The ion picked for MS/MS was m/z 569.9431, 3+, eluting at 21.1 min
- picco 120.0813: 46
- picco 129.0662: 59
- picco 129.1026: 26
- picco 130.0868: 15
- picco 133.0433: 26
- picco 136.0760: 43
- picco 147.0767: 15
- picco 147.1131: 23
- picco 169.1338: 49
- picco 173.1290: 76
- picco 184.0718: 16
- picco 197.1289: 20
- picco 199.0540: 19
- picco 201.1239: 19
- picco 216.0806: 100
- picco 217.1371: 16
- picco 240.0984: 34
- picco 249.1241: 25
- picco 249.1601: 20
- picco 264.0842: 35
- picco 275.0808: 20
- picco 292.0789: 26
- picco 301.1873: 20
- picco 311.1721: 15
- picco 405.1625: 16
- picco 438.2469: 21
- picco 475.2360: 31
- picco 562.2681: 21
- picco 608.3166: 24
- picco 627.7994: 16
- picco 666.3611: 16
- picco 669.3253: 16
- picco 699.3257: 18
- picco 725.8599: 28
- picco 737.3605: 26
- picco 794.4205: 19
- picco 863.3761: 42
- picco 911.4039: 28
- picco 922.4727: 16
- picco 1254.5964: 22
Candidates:
  EQPVNSMQQVEHGPK | confident
Modifications: none
Monoisotopic mass: 1706.8046 Da
Error: +1.7 ppm
Backbone bonds with an ion: 8 of 14
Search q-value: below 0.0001
Measured neutral mass: 1706.807 Da
Ion assignments:
m/z 129.1026: y1-H2O
m/z 130.0868: y1-NH3
m/z 147.1131: y1
m/z 240.0984: b2-H2O
m/z 301.1873: y3
m/z 311.1721: int. PVN
m/z 438.2469: y4
m/z 562.2681: y10-NH3 2+
m/z 627.7994: y11 2+
m/z 666.3611: y6
m/z 725.8599: y13 2+
m/z 794.4205: y7
m/z 922.4727: y8
m/z 1254.5964: y11

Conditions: The proteins were cleaved with trypsin. Fragmentation | HCD.